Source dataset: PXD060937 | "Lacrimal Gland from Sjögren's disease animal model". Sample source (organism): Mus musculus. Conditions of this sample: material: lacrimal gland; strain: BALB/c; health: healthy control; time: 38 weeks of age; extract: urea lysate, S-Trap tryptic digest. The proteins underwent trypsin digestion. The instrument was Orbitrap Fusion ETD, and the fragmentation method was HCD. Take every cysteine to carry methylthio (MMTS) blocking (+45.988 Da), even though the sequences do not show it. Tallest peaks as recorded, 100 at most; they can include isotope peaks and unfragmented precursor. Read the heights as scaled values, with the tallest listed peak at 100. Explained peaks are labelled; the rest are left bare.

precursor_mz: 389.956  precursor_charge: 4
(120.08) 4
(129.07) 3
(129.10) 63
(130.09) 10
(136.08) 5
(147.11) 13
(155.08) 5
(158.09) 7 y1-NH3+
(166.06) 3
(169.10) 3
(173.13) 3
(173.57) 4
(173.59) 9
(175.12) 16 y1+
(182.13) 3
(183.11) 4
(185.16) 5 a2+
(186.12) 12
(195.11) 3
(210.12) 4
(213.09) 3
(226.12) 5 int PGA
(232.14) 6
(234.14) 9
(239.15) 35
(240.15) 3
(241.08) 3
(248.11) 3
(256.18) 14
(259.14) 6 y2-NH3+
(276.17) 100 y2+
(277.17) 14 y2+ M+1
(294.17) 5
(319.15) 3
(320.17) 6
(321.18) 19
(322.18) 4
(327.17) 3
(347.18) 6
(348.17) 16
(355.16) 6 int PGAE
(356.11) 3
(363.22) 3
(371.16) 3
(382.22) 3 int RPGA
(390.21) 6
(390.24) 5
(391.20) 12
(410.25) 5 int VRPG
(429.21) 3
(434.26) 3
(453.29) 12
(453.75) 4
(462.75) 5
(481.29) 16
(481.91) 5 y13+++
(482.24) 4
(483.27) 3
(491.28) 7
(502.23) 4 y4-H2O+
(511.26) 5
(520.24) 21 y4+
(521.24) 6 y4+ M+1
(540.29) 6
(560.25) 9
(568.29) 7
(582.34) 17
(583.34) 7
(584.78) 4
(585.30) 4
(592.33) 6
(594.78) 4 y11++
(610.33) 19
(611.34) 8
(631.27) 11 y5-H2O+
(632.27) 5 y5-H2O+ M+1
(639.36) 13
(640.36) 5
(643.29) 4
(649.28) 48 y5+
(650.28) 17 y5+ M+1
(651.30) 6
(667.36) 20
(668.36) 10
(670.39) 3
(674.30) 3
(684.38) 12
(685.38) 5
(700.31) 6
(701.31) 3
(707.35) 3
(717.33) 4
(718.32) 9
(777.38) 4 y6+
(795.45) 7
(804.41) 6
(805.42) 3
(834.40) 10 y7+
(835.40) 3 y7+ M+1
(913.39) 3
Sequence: IVRPGAEGKEEDTR (0.99)
Calculated mass: 1555.7954 Da
Share of listed intensity explained: 34%
Backbone bonds with an ion: 8 of 13
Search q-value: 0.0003
Protein match: Protein OS-9 (Os9, Q8K2C7)
Position in protein: 600-613
Taxon: Mus musculus
Order not shown by the fragments: V2-R3, P4-E7, E11-D12
Looks chimeric with: QVHPDTGISSK, charge 3, m/z 390.20; its peaks: y1+ 147.11, y2+ 234.14, y3+ 321.18, y4+ 434.26, y5+ 491.28, y6+ 592.33, y8+ 804.41